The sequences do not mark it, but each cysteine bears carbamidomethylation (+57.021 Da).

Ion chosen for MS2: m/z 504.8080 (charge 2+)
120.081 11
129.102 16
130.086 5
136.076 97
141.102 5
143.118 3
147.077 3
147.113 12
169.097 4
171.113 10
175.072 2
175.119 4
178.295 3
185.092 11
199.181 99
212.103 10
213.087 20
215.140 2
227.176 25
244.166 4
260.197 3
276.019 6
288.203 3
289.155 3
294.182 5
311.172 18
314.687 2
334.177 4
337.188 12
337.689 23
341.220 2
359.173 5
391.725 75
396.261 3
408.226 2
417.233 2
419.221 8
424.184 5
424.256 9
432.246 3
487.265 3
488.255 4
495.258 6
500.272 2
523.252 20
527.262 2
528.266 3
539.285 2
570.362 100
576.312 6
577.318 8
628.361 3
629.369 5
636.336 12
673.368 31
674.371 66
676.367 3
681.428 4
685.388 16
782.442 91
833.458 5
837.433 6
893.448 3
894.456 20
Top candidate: IIPDPNVIK 99%
Elemental formula: C47H81N11O13 | Calculated mass: 1007.6015 Da | Precursor error: -0.1 ppm | Explained intensity: 57% | Precursor neutral mass: 1007.601 Da
What each peak is:
129.10  y1-H2O
130.09  y1-NH3
147.11  y1
185.09  PD-CO internal
199.18  a2
212.10  PN internal
213.09  PD internal
227.18  b2
260.20  y2
311.17  PNV internal
391.73  y7++
424.18  PDPN internal
424.26  PNVI internal
523.25  PDPNV internal
570.36  y5
636.34  PDPNVI internal
685.39  y6
782.44  y7
Further peaks fit a co-eluting peptide: IGYPAPNFK/2 at m/z 503.77, with b2 171.11, y2 294.18, b3 334.18, y3 408.23, y5 576.31, y6 673.37, y8 893.45

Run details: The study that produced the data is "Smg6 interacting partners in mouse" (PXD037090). The sample comes from Mus musculus. Sample details: material: chromatoid body from testis; genotype: control (Smg6 floxed, Ngn3-Cre negative); extract: DDX4 immunoprecipitation (chromatoid body isolation). Protease: trypsin. MS2 spectra: HCD, acquired on LTQ Orbitrap Elite.